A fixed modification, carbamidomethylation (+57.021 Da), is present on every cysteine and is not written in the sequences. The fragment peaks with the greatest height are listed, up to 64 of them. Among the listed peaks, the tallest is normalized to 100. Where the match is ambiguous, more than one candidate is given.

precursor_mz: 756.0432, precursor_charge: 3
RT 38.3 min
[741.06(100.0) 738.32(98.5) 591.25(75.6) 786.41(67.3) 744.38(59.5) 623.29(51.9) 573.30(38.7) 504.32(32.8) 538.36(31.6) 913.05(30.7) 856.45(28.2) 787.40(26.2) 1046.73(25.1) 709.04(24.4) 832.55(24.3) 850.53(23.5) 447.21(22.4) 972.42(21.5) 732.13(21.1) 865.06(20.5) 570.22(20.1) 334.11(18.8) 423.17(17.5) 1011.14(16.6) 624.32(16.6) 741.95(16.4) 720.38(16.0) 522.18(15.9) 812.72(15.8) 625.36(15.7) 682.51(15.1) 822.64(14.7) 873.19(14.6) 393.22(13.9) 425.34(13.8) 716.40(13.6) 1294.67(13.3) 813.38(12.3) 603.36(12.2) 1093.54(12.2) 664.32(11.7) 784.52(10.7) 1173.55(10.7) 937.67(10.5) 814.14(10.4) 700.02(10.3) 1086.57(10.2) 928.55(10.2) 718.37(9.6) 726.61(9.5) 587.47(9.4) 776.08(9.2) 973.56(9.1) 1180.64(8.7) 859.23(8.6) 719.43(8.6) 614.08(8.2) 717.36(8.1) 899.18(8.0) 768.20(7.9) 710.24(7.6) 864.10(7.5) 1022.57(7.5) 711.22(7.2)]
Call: TPLIISGPADGASNWYTEFAR
Estimated probability: 99%
Elemental formula: C103H152N26O32
Theoretical neutral mass: 2265.1066 Da
Precursor mass error: +0.5 ppm
Cleavages seen: 15 of 20
Organism: Mycobacterium tuberculosis
Neutral mass: 2265.108 Da
Stretches of unproven order: T1-I4, S6-G7, D10-G11
Marked peaks:
[741.06(100.0) [b15^2] 738.32(98.5) [unassigned] 591.25(75.6) [b13^2] 786.41(67.3) [y6] 744.38(59.5) [y13^2] 623.29(51.9) [y5] 573.30(38.7) [unassigned] 504.32(32.8) [unassigned] 538.36(31.6) [b5] 913.05(30.7) [unassigned] 856.45(28.2) [unassigned] 787.40(26.2) [y6 isotope] 1046.73(25.1) [b20^2] 709.04(24.4) [y12^2] 832.55(24.3) [b9-18] 850.53(23.5) [b9] 447.21(22.4) [unassigned] 972.42(21.5) [y7] 732.13(21.1) [unassigned] 865.06(20.5) [y16^2] 570.22(20.1) [unassigned] 334.11(18.8) [unassigned] 423.17(17.5) [unassigned] 1011.14(16.6) [b19^2] 624.32(16.6) [y5 isotope] 741.95(16.4) [unassigned] 720.38(16.0) [unassigned] 522.18(15.9) [y4] 812.72(15.8) [unassigned] 625.36(15.7) [unassigned] 682.51(15.1) [b7] 822.64(14.7) [b16^2] 873.19(14.6) [b17^2] 393.22(13.9) [y3] 425.34(13.8) [b4] 716.40(13.6) [unassigned] 1294.67(13.3) [b14] 813.38(12.3) [unassigned] 603.36(12.2) [unassigned] 1093.54(12.2) [b12] 664.32(11.7) [unassigned] 784.52(10.7) [unassigned] 1173.55(10.7) [y9] 937.67(10.5) [b18^2] 814.14(10.4) [unassigned] 700.02(10.3) [unassigned] 1086.57(10.2) [y8] 928.55(10.2) [b18-18^2] 718.37(9.6) [unassigned] 726.61(9.5) [unassigned] 587.47(9.4) [y9^2] 776.08(9.2) [unassigned] 973.56(9.1) [y7 isotope] 1180.64(8.7) [b13] 859.23(8.6) [unassigned] 719.43(8.6) [unassigned] 614.08(8.2) [unassigned] 717.36(8.1) [unassigned] 899.18(8.0) [unassigned] 768.20(7.9) [unassigned] 710.24(7.6) [unassigned] 864.10(7.5) [b17-18^2] 1022.57(7.5) [b11] 711.22(7.2) [unassigned]]

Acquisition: Sample species: Mycobacterium tuberculosis variant bovis BCG. The proteomes of membrane vesicles (extracellular vesicles) from Mycobacterium bovis BCG were compared between two culture conditions: static culture in Sauton's medium, used for vaccine production, and planktonic culture in Mueller-Hinton II broth. Two samples came from each condition. Experimental condition: strain: BCG; material: membrane vesicles; extract: SDS-PAGE in-gel tryptic digest. Digestion enzyme: trypsin. The spectra were recorded on LTQ Orbitrap Velos Pro. Fragment tolerance: 0.5 m/z.